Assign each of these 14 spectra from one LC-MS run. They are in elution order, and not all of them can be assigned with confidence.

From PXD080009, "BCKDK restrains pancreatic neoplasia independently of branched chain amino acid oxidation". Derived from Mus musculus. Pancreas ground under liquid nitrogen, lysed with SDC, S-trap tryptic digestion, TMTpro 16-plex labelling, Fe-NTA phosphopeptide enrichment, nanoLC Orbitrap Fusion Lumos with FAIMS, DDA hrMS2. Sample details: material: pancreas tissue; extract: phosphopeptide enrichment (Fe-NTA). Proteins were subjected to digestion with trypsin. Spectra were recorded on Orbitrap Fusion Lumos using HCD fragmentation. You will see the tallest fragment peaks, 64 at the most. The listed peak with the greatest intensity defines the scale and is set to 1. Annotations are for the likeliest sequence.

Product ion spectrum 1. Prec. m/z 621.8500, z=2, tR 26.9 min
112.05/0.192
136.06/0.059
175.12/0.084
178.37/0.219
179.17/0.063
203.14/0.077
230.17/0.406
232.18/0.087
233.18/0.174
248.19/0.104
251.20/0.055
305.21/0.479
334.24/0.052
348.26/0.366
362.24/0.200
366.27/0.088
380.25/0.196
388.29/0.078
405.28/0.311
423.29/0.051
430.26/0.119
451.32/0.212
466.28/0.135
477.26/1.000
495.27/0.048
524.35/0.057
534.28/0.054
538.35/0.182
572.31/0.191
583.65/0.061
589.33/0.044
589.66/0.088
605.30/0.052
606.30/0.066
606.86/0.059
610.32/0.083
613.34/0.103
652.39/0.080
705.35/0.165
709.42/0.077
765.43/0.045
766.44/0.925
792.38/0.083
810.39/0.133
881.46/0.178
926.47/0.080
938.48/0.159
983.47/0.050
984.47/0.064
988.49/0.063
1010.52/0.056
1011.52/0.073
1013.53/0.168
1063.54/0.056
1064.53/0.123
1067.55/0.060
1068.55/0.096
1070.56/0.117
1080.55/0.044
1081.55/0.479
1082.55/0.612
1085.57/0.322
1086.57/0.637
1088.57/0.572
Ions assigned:
305.21: intact tag
334.24: a_1
362.24: b_1
451.32: y_1
534.28: b_3
538.35: y_2
613.34: p-NH3++
652.39: y_3
705.35: b_5
709.42: y_4
792.38: b_6
881.46: y_6
Possible peptides:
* [TMTpro]-GGDGNSK[TMTpro] (35%)
* [TMTpro]-GDGGNSK[TMTpro] (25%)
Two adjacent residues could be the other way round.
Precursor neutral mass: 1241.685 Da

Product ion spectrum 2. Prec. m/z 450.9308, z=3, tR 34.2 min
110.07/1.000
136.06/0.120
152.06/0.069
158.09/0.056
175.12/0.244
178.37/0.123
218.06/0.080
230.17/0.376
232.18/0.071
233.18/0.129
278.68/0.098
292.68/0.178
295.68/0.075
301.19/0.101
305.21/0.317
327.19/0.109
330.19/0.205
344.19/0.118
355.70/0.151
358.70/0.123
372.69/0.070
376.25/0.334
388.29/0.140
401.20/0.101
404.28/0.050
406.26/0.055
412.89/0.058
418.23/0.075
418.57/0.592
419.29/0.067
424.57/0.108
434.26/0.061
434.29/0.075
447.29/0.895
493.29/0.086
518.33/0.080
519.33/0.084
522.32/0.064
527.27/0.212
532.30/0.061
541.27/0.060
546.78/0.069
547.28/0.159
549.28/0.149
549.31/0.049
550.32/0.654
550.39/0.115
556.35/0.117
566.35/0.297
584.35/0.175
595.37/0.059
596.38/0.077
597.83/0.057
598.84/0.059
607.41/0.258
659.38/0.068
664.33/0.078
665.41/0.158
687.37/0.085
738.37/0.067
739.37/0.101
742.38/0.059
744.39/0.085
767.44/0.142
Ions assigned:
110.07: immonium H
292.68: b_3++
305.21: intact tag
372.69: b_4++
376.25: b_1
401.20: b_5++
419.29: a_2
434.29: y_1-NH3
447.29: b_2
550.39: y_2
556.35: a_3
584.35: b_3
607.41: y_3
767.44: y_4
Possible peptides:
* [TMTpro]-AAHC[Carbamidomethyl]GVK[TMTpro] (95%)
Precursor error: -2.2 ppm; From protein: Chymotrypsinogen B (Ctrb1, Q9CR35); Protein positions: 73-79; Precursor neutral mass: 1349.771 Da; Peptide ends: one end was not made by the enzyme; Order taken from the database: V6-K7

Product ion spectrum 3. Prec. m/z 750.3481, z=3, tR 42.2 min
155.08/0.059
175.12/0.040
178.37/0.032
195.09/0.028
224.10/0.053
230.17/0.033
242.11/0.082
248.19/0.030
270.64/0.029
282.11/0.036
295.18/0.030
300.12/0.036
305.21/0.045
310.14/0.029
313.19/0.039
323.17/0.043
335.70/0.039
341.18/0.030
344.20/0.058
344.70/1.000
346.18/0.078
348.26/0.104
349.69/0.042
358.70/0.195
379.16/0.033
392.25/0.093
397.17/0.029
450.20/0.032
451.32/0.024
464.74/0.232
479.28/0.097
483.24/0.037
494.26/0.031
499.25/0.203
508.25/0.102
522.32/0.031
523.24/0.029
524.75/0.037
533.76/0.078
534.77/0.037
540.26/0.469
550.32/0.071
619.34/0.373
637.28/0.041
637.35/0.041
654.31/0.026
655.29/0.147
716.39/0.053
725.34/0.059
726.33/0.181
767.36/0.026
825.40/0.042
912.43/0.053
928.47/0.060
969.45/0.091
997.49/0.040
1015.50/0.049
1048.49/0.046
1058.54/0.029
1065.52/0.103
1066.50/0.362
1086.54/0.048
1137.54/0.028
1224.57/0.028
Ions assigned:
175.12: y_1
224.10: PGS-H2O internal
242.11: PGS internal
270.64: y_6++
282.11: PDS-H2O internal
300.12: PDS internal
305.21: intact tag
310.14: PPD internal
341.18: PGSV internal
346.18: y_4
392.25: b_1
397.17: PPDS internal
479.28: b_2
483.24: y_5
522.32: a_3
523.24: y_6-NH3
524.75: y_12-NH3++
540.26: y_6
550.32: b_3
619.34: b_4-H3PO4
637.28: y_7-NH3
654.31: y_7
716.39: b_5-H3PO4
725.34: y_8
928.47: b_7-H3PO4
1015.50: b_8-H3PO4
1048.49: y_12-NH3
1065.52: y_12
1086.54: b_9-H3PO4
Possible peptides:
* [TMTpro]-SSAS[Phospho]PPDSAPGSVANGHGGGR (98%)
Precursor error: +1.3 ppm; From protein: Ubiquitin-associated protein 2 (Ubap2, Q91VX2); Protein positions: 631-651; Precursor neutral mass: 2248.022 Da; Peptide ends: one end was not made by the enzyme; Order taken from the database: S4-A9, P10-V13

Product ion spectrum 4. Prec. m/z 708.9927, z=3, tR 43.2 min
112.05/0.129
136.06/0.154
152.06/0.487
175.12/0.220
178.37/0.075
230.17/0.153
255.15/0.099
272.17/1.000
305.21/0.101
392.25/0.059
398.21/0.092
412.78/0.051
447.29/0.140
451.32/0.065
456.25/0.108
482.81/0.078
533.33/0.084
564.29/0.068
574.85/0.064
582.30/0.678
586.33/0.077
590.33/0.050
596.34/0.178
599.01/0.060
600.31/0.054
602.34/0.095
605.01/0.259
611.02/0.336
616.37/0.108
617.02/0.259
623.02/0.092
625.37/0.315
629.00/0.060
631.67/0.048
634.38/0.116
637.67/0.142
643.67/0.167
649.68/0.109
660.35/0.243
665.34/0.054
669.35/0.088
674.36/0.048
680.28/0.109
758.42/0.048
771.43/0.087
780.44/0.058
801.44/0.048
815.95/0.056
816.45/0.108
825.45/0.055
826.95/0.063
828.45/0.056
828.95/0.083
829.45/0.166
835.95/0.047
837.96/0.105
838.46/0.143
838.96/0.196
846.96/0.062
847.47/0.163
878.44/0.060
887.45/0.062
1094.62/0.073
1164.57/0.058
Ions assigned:
175.12: y_1
255.15: y_2-NH3
272.17: y_2
305.21: intact tag
392.25: b_1
398.21: y_4-H3PO4
412.78: b_2++
447.29: b_3-H3PO4++
482.81: b_4-H3PO4++
533.33: b_5-H3PO4++
582.30: y_6-H3PO4
674.36: b_7-H3PO4++
680.28: y_6
Possible peptides:
* [TMTpro]-SK[TMTpro]S[Phospho]ATTT[Phospho]PSGS[Phospho]PR (50%)
* [TMTpro]-SK[TMTpro]S[Phospho]ATT[Phospho]TPSGS[Phospho]PR (10%)
Too few site-determining ions to place the modification firmly.
Precursor neutral mass: 2123.956 Da

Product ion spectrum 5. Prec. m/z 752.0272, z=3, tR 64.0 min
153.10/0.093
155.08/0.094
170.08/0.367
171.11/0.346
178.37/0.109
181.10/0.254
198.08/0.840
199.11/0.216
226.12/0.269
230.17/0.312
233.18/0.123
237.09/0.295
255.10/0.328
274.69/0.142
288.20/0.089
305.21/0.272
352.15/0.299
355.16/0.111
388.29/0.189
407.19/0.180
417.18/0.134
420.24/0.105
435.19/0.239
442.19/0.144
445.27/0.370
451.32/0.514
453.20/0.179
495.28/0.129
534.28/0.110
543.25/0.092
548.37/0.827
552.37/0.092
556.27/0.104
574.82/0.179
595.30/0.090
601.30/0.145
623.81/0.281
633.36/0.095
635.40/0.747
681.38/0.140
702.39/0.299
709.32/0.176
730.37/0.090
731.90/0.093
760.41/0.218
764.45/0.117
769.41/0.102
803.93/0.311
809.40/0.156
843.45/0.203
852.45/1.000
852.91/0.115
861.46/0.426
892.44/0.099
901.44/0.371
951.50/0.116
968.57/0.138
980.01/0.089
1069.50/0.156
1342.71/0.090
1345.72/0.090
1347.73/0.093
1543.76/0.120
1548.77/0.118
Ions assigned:
274.69: y_2++
305.21: intact tag
355.16: PQE internal
442.19: SPQE internal
445.27: b_2-H3PO4
451.32: y_1
495.28: y_6++
543.25: b_2
548.37: y_2
635.40: y_3
709.32: b_4-H2O
764.45: y_4
Possible peptides:
* [TMTpro]-GT[Phospho]PSSS[Phospho]PVSPQESPK[TMTpro] at M+1 (45%)
* [TMTpro]-GT[Phospho]PS[Phospho]SSPVSPQESPK[TMTpro] at M+1 (30%)
* [TMTpro]-GT[Phospho]PSS[Phospho]SPVSPQESPK[TMTpro] at M+1 (10%)
Too few site-determining ions to place the modification firmly.
From protein: Sorbin and SH3 domain-containing protein 1 (Sorbs1, Q62417); Protein positions: 50-64; Precursor neutral mass: 2253.060 Da (M+1 peak)

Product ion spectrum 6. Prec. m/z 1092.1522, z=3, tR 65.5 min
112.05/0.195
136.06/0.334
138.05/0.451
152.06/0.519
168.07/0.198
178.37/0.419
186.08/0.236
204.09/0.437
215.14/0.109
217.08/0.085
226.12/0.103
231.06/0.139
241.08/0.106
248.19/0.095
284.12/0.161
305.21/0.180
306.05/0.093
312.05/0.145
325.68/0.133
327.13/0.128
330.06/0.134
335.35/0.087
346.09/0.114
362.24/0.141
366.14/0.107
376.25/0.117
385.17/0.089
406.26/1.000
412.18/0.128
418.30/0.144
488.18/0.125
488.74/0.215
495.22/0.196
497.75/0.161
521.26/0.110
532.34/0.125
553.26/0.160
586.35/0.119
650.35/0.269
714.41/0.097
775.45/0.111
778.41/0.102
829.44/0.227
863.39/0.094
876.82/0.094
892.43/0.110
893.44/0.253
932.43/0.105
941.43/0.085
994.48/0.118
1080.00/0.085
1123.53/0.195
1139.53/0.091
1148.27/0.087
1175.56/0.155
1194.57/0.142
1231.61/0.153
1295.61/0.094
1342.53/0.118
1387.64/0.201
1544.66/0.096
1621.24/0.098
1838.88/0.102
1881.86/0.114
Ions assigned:
215.14: y_2-H2O
284.12: PGE internal
305.21: intact tag
385.17: TPGE internal
406.26: b_1
412.18: PGEQ internal
488.18: PM[Oxidation]QD internal
586.35: b_3-CH4SO
650.35: b_3
714.41: b_4-CH4SO
778.41: b_4
829.44: b_5-CH4SO
893.44: b_5
941.43: y_19-H3PO4++
994.48: b_6
1123.53: b_7
1175.56: y_12
1194.57: b_8
1231.61: b_9-CH4SO
1295.61: b_9
1387.64: y_14
1881.86: y_19-H3PO4
Possible peptides:
* [TMTpro]-TPM[Oxidation]QDTEATPGEQT[Phospho]PDRPQSGSGGSELT (55%)
* [TMTpro]-TP[Oxidation]MQDTEATPGEQT[Phospho]PDRPQSGSGGSELT (35%)
Too few site-determining ions to place the modification firmly.
From protein: Class A basic helix-loop-helix protein 15 (Bhlha15, Q9QYC3); Protein positions: 12-39; Precursor neutral mass: 3273.435 Da

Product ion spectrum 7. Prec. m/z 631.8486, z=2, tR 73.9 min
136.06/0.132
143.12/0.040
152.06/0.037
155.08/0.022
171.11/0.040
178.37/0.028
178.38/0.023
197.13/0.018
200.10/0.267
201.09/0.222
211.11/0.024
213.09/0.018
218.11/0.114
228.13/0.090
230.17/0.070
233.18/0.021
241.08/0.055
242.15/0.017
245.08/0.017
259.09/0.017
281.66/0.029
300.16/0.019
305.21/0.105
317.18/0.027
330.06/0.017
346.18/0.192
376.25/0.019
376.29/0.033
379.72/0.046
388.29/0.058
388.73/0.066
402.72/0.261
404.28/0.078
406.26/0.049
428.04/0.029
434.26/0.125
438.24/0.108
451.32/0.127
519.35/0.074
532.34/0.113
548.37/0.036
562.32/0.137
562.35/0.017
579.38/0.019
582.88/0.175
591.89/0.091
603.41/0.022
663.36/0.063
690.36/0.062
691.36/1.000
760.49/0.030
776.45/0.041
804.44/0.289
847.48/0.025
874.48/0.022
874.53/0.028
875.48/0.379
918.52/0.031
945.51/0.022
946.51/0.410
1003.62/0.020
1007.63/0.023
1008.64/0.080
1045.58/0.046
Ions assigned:
143.12: AV-CO internal
171.11: AV internal
200.10: y_2-H2O
201.09: y_2-NH3
218.11: y_2
228.13: VQ internal
242.15: AAV internal
300.16: y_3-NH3
305.21: intact tag
317.18: y_3
406.26: a_1
434.26: b_1
562.32: b_2
663.36: a_3
691.36: b_3
776.45: a_4
804.44: b_4
847.48: a_5
875.48: b_5
918.52: a_6
946.51: b_6
1045.58: b_7
Possible peptides:
* [TMTpro]-EQEIAAVQA (99%)
Precursor error: -1.0 ppm; From protein: Ribosome-binding protein 1 (Rrbp1, Q99PL5); Protein positions: 955-963; Precursor neutral mass: 1261.683 Da; Peptide ends: one end was not made by the enzyme; Order taken from the database: Q8-A9

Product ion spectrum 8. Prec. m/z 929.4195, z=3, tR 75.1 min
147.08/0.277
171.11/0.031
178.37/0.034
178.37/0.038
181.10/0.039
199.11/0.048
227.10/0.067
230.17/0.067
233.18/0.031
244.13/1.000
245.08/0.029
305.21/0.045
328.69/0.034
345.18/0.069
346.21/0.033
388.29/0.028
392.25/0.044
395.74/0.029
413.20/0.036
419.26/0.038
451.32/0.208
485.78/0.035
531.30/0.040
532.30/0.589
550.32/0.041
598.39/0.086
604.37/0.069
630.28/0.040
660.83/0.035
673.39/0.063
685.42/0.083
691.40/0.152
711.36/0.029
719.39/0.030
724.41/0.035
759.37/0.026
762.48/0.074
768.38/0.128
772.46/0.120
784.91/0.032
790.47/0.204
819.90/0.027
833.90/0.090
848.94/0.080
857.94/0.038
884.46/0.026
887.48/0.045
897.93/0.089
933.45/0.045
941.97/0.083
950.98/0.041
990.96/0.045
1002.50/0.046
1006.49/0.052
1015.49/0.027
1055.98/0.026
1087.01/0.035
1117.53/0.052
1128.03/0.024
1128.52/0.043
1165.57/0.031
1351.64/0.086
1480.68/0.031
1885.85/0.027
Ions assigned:
147.08: y_1
171.11: TP-CO internal
181.10: TP-H2O internal
199.11: TP internal
227.10: y_2-NH3
244.13: y_2
245.08: DE internal
305.21: intact tag
345.18: y_3
392.25: b_1
532.30: b_3-H3PO4
630.28: b_3
660.83: b_10++
711.36: b_11++
719.39: b_12-H3PO4++
759.37: b_12-H2O++
768.38: b_12++
784.91: b_13-H3PO4++
833.90: b_13++
848.94: b_14-H3PO4++
884.46: b_15-H3PO4++
897.93: b_14++
933.45: b_15++
941.97: b_16-H3PO4++
990.96: b_16++
1006.49: b_17-H3PO4++
1117.53: b_8-NH3
Possible peptides:
* [TMTpro]-SGT[Phospho]PPRPGSVTNMQADEC[Carbamidomethyl]TATPQ (55%)
* [TMTpro]-SGTPPRPGS[Phospho]VTNMQADEC[Carbamidomethyl]TATPQ (40%)
Too few site-determining ions to place the modification firmly.
From protein: Serine/arginine repetitive matrix protein 2 (Srrm2, Q8BTI8); Protein positions: 821-843; Precursor neutral mass: 2785.237 Da

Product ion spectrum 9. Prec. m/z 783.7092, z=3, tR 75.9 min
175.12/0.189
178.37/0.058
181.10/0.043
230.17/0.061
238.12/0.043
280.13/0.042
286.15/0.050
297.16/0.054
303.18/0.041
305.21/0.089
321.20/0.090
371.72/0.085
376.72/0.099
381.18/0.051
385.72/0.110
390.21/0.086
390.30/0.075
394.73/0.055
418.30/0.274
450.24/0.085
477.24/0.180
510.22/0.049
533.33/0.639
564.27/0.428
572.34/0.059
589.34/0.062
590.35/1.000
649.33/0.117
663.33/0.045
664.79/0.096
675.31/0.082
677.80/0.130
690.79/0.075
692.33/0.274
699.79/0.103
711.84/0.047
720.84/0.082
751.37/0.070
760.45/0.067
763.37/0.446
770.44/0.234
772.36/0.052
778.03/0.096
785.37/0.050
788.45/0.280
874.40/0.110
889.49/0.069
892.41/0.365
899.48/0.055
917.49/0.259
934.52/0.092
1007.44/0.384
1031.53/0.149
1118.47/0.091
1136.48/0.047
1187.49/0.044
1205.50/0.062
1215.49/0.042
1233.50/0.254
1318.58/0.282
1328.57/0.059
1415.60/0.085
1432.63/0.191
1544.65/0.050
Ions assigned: none
Possible peptides: not identified
Precursor neutral mass: 2348.106 Da

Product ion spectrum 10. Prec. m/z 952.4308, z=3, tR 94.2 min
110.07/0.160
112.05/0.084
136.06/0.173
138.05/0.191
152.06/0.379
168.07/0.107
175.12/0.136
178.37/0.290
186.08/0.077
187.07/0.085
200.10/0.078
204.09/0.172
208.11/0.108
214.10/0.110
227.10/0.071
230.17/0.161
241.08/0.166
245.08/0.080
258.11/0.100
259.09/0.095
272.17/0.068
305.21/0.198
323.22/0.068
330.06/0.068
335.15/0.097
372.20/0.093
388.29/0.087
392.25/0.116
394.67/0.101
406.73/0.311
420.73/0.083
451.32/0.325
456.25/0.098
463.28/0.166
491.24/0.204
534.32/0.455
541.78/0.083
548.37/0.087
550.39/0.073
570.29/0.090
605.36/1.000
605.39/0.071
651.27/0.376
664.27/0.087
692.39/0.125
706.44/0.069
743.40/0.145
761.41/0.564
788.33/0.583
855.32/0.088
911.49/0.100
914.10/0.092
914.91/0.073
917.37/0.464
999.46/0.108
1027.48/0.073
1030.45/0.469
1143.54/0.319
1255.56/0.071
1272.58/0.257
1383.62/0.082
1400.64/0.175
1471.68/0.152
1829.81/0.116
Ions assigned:
110.07: immonium H
175.12: y_1
187.07: GE internal
200.10: AQ internal
258.11: QE internal
305.21: intact tag
335.15: y_2
392.25: b_1
394.67: y_6++
463.28: b_2
491.24: y_4
534.32: b_3
605.36: b_4
651.27: y_5
692.39: b_5
761.41: b_6-H3PO4
788.33: y_6
914.91: y_17++
917.37: y_7
1027.48: b_8
1030.45: y_8
1143.54: y_9
1255.56: b_12
1272.58: y_10
1383.62: y_11-NH3
1400.64: y_11
1471.68: y_12
Possible peptides:
* [TMTpro]-SAAASS[Phospho]PAGGGGEAQELLEHC[Carbamidomethyl]GVC[Carbamidomethyl]R (99%)
Precursor error: +0.2 ppm; From protein: Transcription intermediary factor 1-beta (Trim28, Q62318); Protein positions: 46-70; Precursor neutral mass: 2854.271 Da; Peptide ends: one end was not made by the enzyme; Order taken from the database: S6-A8, G22-V23

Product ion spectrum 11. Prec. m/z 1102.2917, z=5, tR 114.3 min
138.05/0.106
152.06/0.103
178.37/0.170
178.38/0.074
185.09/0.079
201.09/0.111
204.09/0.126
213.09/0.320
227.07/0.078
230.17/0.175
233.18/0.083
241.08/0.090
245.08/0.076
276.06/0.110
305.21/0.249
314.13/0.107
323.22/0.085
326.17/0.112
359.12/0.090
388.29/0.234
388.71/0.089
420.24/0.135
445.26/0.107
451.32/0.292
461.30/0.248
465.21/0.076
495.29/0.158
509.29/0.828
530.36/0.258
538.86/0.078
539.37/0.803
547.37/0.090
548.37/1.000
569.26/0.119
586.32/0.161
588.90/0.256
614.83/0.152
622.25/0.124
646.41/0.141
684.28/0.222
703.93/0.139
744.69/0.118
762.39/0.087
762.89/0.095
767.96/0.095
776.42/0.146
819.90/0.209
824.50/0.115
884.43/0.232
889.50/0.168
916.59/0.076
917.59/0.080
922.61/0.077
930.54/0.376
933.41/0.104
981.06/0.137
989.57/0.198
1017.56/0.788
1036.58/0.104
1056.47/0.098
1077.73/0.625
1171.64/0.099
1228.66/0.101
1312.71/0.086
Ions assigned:
185.09: PD-CO internal
201.09: AE internal
213.09: PD internal
227.07: ED-H2O internal
245.08: ED internal
276.06: DC[Carbamidomethyl] internal
305.21: intact tag
314.13: TPD internal
326.17: PDI internal
359.12: QDD internal
388.71: b_4++
420.24: b_1
445.26: b_5++
451.32: y_1
509.29: b_6++
530.36: y_2-H2O
539.37: y_4++
548.37: y_2
569.26: PDIQD internal
586.32: b_8++
588.90: y_5++
614.83: b_9++
646.41: y_6++
684.28: PDIQDD internal
703.93: y_7++
762.39: b_12-H3PO4++
762.89: b_12-H3PO4++ isotope
767.96: y_8++
776.42: b_4
819.90: b_13-H3PO4++
824.50: y_9++
884.43: b_14-H3PO4++
889.50: b_5
930.54: y_11++
933.41: b_14++
981.06: y_12++
989.57: a_6
1017.56: b_6
1036.58: y_13-NH3++
1077.73: y_4
1171.64: b_8
1228.66: b_9
Possible peptides:
* [TMTpro]-DRAELQPGGPS[Phospho]EDEC[Carbamidomethyl]S[Phospho]DAS[Phospho]VEAAEDC[Carbamidomethyl]VQTPDIQDDVPK[TMTpro]PK[TMTpro] (55%)
* [TMTpro]-DRAELQPGGPS[Phospho]EDEC[Carbamidomethyl]SDAS[Phospho]VEAAEDC[Carbamidomethyl]VQT[Phospho]PDIQDDVPK[TMTpro]PK[TMTpro] (15%)
* [TMTpro]-DRAELQPGGPS[Phospho]EDEC[Carbamidomethyl]S[Phospho]DASVEAAEDC[Carbamidomethyl]VQT[Phospho]PDIQDDVPK[TMTpro]PK[TMTpro] (15%)
Too few site-determining ions to place the modification firmly.
From protein: PIN2/TERF1-interacting telomerase inhibitor 1 (Pinx1, Q9CZX5); Protein positions: 259-298; Precursor neutral mass: 5506.422 Da

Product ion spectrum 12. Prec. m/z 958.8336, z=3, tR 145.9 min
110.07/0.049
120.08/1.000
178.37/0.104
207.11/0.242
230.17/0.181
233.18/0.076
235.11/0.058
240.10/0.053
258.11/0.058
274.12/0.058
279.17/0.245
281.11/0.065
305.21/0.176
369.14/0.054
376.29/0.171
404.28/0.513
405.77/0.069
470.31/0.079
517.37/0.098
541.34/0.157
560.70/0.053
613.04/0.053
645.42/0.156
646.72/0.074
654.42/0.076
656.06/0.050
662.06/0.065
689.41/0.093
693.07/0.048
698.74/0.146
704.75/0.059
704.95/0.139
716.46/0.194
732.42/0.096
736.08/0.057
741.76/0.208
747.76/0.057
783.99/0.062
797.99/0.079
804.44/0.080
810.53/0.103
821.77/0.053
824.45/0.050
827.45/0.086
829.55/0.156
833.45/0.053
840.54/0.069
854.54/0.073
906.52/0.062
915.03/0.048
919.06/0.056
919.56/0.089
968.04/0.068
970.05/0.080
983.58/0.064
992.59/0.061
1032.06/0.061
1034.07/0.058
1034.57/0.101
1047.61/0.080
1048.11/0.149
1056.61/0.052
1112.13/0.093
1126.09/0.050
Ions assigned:
110.07: immonium H
120.08: immonium F
207.11: SF-CO internal
235.11: SF internal
240.10: EQ-H2O internal
258.11: EQ internal
279.17: y_2
305.21: intact tag
376.29: a_1
404.28: b_1
405.77: b_4++
541.34: b_2
654.42: b_3
704.95: b_7-H3PO4++
797.99: b_8-H3PO4++
810.53: b_4
854.54: b_9-H3PO4++
919.06: b_10-H3PO4++
919.56: b_10-H3PO4++ isotope
968.04: b_10++
983.58: b_11-H3PO4++
1047.61: b_12-H3PO4++
1048.11: b_12-H3PO4++ isotope
1112.13: b_13-H3PO4++
Possible peptides:
* [TMTpro]-VHIRPK[TMTpro]S[Phospho]WIEEQEMGSFL (75%)
Precursor neutral mass: 2873.479 Da

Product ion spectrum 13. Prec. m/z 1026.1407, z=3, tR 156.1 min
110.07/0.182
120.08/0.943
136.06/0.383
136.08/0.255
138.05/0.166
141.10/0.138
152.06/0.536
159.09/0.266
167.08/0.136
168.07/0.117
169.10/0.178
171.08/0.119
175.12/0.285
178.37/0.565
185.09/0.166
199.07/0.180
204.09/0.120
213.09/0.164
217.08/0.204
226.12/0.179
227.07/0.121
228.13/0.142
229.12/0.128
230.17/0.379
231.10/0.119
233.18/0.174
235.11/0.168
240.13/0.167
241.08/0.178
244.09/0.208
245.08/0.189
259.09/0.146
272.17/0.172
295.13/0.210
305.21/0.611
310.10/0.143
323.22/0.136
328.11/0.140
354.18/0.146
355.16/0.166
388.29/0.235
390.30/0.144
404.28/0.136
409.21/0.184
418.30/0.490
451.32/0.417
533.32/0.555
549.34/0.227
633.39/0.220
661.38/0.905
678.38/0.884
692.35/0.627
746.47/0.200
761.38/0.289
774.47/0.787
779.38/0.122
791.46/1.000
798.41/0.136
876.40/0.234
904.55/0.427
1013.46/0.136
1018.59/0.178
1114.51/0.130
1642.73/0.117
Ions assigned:
110.07: immonium H
120.08: immonium F
175.12: y_1
305.21: intact tag
390.30: a_1
418.30: b_1
549.34: b_2
678.38: b_3
692.35: y_5
761.38: y_6-H3PO4
791.46: b_4
876.40: y_7-H3PO4
904.55: b_5
1013.46: y_8-H3PO4
1018.59: b_6
1114.51: y_9-H3PO4
1642.73: y_14-H3PO4
Possible peptides:
* [TMTpro]-LMELLNETSPSSQETHDS[Phospho]PFC[Carbamidomethyl]LR at M+1 (98%)
Precursor neutral mass: 3075.400 Da (M+1 peak); Order taken from the database: E7-S18, P19-L22

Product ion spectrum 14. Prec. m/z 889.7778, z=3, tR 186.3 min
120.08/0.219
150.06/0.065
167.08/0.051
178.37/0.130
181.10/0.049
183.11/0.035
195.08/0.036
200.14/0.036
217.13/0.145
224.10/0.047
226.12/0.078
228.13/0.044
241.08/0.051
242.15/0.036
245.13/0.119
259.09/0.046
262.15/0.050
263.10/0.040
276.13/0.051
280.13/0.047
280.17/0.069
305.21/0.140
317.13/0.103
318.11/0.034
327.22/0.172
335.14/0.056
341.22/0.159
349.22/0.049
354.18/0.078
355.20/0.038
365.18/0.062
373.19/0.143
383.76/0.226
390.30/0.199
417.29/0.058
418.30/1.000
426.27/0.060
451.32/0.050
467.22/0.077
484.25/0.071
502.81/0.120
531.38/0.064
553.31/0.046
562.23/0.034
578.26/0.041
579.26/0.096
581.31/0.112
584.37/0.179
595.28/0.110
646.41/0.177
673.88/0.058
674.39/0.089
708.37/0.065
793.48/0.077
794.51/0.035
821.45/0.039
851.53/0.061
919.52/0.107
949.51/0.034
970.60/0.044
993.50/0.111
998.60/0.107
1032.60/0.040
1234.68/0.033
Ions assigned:
120.08: immonium F
150.06: y_1
305.21: intact tag
317.13: y_3-H2O
318.11: y_3-NH3
335.14: y_3
354.18: PQQ internal
373.19: PFQ internal
390.30: a_1
418.30: b_1
467.22: PSGPQ internal
562.23: y_5-NH3
579.26: y_5
584.37: b_3-H3PO4
595.28: PSGPQQ internal
794.51: b_5-H3PO4
851.53: b_6-H3PO4
949.51: b_6
998.60: b_7-H3PO4
Possible peptides:
* [TMTpro]-IPS[Phospho]PIGFPSGPQQLLGDPFQGM (90%)
Precursor error: -0.9 ppm; From protein: Eukaryotic translation initiation factor 4E transporter (Eif4enif1, Q9EST3); Protein positions: 584-605; Precursor neutral mass: 2666.312 Da; Peptide ends: one end was not made by the enzyme; Order taken from the database: P2-G6, F7-D17, P18-F19, Q20-G21